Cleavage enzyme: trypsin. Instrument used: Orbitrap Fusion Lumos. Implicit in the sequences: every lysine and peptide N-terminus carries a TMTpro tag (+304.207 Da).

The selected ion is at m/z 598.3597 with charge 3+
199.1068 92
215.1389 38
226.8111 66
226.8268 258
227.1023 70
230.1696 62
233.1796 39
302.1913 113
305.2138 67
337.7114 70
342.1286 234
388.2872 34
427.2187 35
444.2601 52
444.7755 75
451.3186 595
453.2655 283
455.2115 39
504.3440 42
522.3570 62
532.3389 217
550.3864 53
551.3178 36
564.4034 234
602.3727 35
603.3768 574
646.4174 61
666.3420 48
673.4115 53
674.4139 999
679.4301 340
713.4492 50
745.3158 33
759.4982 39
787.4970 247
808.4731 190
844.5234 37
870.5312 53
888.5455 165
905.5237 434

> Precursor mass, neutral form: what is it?
The neutral mass is 1792.057 Da, from (m/z − 1.00728) × 3.

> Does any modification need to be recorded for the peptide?
The answer is no.

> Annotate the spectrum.
y1 +K (451.3186); y2 +L (564.4034); y3 +D (679.4301); y4 +E (808.4731); y5 +P (905.5237); y5++ (453.2655); b3 +GGL (532.3389); b4 +A (603.3768); b5 +A (674.4139); b6 +L (787.4970); b7 +T (888.5455); y5-H2O++ (444.2601); b7-H2O (870.5312); a3 (504.3440); a5 (646.4174); a6 (759.4982); internal TP (199.1068); internal LT (215.1389); internal PE (227.1023); internal PED (342.1286); internal PEDL (455.2115); tag ion (305.2138)

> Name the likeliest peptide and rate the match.
GGLAALTPEDLK
Estimated probability: 0.99
Competing matches: none